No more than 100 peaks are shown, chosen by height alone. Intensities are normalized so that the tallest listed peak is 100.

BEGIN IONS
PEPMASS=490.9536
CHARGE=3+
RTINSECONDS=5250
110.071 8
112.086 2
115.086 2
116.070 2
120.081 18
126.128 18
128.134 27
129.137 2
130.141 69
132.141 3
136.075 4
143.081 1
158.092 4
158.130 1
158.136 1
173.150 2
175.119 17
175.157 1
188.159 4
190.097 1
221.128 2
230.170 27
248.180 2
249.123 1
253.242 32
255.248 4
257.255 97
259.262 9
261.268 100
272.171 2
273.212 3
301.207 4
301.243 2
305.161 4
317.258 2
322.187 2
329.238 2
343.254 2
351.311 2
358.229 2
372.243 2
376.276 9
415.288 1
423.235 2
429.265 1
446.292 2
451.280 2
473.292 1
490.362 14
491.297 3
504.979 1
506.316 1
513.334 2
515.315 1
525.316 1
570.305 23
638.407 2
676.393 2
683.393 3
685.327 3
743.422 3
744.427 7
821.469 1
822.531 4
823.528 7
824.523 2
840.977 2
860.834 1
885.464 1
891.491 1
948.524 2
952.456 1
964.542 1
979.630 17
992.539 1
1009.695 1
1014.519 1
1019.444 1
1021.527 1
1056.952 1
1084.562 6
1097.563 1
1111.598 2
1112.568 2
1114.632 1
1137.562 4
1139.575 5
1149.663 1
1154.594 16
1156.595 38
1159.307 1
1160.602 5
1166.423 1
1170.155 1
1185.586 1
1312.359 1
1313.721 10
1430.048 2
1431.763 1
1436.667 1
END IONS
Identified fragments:
- y1 +R, 175.119
- y2 +F, 322.187
- y3 +T, 423.235
- y4 +F, 570.305
- y5 +D, 685.327
- b1 +[+229.1629]-A, 301.207
- b2 +A, 372.243
- b3 +G, 429.265
- b5^2 +K[+229.1629]D, 451.280
- b7 +FT, 1149.663
- y1-NH3, 158.092
- y2-NH3, 305.161
- a1, 273.212
- imm R-NH3, 112.086
- imm F, 120.081
- cleaved tag, 230.170
- reporter ion, 126.128
- reporter ion, 128.134
- reporter ion, 129.137
- reporter ion, 130.141
Call: [+229.1629]-AAGK[+229.1629]DFTFR [fairly high, 90%]
Molecular formula: C62[13C]8H109N15[15N]2O17; Calculated mass: 1469.8396 Da; Precursor error: -0.5 ppm; Intensity explained: 32%; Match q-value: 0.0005; Protein match: EGF-like domain-containing protein (MGAL_10B092326A, A0A8B6DXE0); Residues: 128-136; Taxon: Mytilus galloprovincialis; Order not fixed by the main ion series: none

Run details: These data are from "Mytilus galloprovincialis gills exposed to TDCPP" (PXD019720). The sample was sourced from Mytilus galloprovincialis. The sample: run type: fraction series; material: gills; mixed conditions: control, solvent control (acetone) and TDCPP 10 µg/L at 7 and 28 days; extract: high pH reversed-phase peptide fraction; fraction: fraction 7. Proteolysis was carried out with trypsin. Mass spectrometer used: LTQ Orbitrap Elite.